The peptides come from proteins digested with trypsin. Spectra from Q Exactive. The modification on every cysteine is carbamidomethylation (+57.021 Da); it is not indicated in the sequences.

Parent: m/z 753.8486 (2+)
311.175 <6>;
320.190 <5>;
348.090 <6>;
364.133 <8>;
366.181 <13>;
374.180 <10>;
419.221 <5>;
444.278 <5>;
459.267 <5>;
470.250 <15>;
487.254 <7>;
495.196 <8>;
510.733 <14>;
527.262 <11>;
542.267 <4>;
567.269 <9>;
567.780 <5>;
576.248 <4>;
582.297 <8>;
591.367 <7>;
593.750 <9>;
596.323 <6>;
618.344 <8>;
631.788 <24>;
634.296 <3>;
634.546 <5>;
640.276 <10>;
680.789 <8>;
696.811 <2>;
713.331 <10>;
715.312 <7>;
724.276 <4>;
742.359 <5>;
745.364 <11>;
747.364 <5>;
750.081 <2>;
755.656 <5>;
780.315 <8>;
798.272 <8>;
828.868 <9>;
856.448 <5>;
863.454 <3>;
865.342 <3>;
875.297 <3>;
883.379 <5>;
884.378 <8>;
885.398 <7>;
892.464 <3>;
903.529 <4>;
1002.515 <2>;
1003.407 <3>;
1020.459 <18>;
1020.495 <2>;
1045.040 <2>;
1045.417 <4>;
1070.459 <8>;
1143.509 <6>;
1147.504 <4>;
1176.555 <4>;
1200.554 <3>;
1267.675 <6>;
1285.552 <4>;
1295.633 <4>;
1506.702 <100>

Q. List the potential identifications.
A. MIELHN(deam)GEYSQGK - 0.90

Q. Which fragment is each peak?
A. [(419.221, "y4"), (582.297, "y5"), (883.379, "y8"), (567.269, "y10++"), (631.788, "y11++"), (374.180, "b3"), (487.254, "b4"), (680.789, "b12++"), (1003.407, "y9-NH3"), (1070.459, "b9-H2O"), (1285.552, "b11-H2O"), (459.267, "a4")]

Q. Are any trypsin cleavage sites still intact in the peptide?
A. Count: 0.

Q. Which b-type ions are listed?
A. b3, b4 and b12.

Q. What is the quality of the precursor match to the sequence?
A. Error +0.4 ppm vs. calculated m/z 753.8483.

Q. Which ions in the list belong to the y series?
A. y4, y5, y8, y10 and y11.